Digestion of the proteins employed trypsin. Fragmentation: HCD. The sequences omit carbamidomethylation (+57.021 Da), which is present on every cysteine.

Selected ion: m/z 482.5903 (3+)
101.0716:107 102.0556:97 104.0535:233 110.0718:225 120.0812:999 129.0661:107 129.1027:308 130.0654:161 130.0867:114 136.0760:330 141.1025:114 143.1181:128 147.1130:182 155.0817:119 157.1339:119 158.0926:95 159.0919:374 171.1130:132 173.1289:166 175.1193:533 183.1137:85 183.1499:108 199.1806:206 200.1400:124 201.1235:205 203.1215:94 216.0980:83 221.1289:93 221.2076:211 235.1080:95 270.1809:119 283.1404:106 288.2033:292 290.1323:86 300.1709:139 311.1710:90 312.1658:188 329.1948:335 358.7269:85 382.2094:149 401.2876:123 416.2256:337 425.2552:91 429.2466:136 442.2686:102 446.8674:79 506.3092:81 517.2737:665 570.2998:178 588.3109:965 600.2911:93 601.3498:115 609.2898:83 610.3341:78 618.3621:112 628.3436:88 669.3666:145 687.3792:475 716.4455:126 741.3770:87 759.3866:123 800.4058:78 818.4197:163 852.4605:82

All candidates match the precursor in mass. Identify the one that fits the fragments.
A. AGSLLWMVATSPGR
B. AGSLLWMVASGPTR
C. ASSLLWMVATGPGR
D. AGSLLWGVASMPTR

Candidate A, AGSLLWMVATSPGR.

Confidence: 99%
Peak identities:
- y6, 588.3109
- y5, 517.2737
- y1, 175.1193
- y7, 687.3792
- imm(W), 159.0919
- y4, 416.2256
- y3, 329.1948
- imm(M), 104.0535
- internal SL, 201.1235
- y3-17, 312.1658
- y6-18, 570.2998
- internal SL-28, 173.1289
- y8, 818.4197
- y7-18, 669.3666
- internal LW, 300.1709
- internal VA, 171.1130
- internal VA-28, 143.1181
- b7, 759.3866
- internal PG, 155.0817
- b2, 129.0661
- a2, 101.0716
- b5, 442.2686
- y1-17, 158.0926
- b4-18, 311.1710
- b6, 628.3436
- b7-18, 741.3770
- internal SL-18, 183.1137
- b3, 216.0980
- b6-18, 610.3341
- y8-18, 800.4058